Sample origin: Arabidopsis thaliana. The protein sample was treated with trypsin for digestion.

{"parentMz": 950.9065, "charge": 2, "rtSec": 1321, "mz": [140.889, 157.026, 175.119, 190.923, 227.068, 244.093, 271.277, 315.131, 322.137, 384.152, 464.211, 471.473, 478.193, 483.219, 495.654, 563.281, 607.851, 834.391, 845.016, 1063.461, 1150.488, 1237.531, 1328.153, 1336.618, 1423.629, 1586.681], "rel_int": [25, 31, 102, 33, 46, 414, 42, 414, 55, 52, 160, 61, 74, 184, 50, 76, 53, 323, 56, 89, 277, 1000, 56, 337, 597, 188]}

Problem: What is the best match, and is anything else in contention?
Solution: DQAYSVSSDNPSSVSSDR
ID confidence: firm

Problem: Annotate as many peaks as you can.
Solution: 175.119: y(1) | 464.211: y(4) | 563.281: y(5) | 834.391: y(8) | 1063.461: y(10) | 1150.488: y(11) | 1237.531: y(12) | 1336.618: y(13) | 1423.629: y(14) | 1586.681: y(15) | 244.093: b(2) | 315.131: b(3) | 478.193: b(4) | 227.068: b(2)-NH3 | 322.137: internal AYS

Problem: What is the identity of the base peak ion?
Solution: m/z 1237.531 represents y(12), namely the last 12 residues (SSDNPSSVSSDR), charge 1+.

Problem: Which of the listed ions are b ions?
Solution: b2, b3 and b4.

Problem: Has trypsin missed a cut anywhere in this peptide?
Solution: Missed cleavages: none.

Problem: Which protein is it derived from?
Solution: Probable alpha,alpha-trehalose-phosphate synthase [UDP-forming] 7 (TPS7, Q9LMI0), residues 43 to 60.